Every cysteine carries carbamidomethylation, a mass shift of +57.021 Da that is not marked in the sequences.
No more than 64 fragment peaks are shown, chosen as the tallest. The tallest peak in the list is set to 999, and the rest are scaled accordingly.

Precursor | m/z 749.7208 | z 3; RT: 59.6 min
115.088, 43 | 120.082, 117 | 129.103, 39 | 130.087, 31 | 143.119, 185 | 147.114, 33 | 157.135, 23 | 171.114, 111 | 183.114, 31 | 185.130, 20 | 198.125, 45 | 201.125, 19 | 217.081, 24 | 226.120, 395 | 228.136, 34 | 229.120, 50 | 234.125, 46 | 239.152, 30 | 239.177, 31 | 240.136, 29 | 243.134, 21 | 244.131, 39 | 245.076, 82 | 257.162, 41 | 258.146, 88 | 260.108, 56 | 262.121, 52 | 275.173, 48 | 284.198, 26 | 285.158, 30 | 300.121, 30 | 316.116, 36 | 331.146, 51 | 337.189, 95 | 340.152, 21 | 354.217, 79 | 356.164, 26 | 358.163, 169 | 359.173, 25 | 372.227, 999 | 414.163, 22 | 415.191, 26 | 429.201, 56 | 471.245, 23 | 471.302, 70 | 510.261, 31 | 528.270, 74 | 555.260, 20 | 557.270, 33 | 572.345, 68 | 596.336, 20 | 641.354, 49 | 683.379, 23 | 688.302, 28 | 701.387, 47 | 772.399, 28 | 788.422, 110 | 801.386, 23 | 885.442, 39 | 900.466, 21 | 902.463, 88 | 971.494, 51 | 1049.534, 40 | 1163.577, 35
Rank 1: AVIDELMQALNFNSETVPQK, 99%
Modifications: none
Formula: C98H159N25O33S
Calculated mass: 2246.1253 Da
Share of listed intensity explained: 83%
Bond coverage: 15 of 19
Order taken from the database: A1-V2, D4-E5, Q8-A9, T16-V17
Fragment assignments: 120.082 (Imm-F) | 129.103 (y1-H2O) | 130.087 (y1-NH3) | 143.119 (a2) | 147.114 (y1) | 157.135 (int AL-CO) | 171.114 (b2) | 183.114 (int TV-H2O) | 185.130 (int AL) | 198.125 (int PQ-CO) | 201.125 (int TV) | 217.081 (int SE) | 226.120 (int PQ) | 228.136 (int LN) | 229.120 (int ID) | 234.125 (int NF-CO) | 243.134 (int EL) | 245.076 (int DE) | 257.162 (y2-H2O) | 258.146 (y2-NH3) | 260.108 (int MQ) | 262.121 (int NF) | 275.173 (y2) | 284.198 (b3) | 331.146 (int MQA) | 340.152 (int IDE-H2O) | 354.217 (y3-H2O) | 358.163 (int IDE) | 372.227 (y3) | 471.245 (int IDEL) | 510.261 (b5-H2O) | 528.270 (b5) | 572.345 (y5) | 641.354 (b6) | 683.379 (y6-H2O) | 701.387 (y6) | 772.399 (b7) | 788.422 (y7) | 885.442 (y8-NH3) | 902.463 (y8) | 971.494 (b9) | 1049.534 (y9) | 1163.577 (y10)

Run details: The sample under study is from Homo sapiens. Fragmentation technique: HCD.